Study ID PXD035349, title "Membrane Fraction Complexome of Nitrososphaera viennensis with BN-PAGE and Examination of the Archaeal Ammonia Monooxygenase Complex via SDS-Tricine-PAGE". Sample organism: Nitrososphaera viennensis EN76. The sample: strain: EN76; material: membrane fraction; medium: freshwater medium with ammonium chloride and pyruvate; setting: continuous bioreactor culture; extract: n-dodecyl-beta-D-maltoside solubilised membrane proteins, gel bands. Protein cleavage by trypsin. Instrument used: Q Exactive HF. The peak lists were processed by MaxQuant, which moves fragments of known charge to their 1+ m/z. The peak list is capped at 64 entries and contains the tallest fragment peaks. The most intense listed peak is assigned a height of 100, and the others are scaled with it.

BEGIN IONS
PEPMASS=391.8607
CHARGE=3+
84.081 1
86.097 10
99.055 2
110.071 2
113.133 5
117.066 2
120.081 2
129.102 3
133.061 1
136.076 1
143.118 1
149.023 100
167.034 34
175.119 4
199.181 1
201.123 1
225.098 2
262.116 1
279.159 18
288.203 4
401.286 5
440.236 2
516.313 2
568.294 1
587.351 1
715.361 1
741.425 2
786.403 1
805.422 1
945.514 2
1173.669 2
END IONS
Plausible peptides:
1. GSSHAM[Oxidation]ADILR [probable, 90%]
Elemental formula: C47H80N16O17S; Theoretical neutral mass: 1172.5608 Da; Explained intensity: 15%; Species: Nitrososphaera viennensis
Assigned peaks:
86.097	immonium L/I
401.286	y3
175.119	y1
288.203	y2
516.313	y4
741.425	y7-CH4SO
117.066	a2
110.071	immonium H
805.422	y7
587.351	y5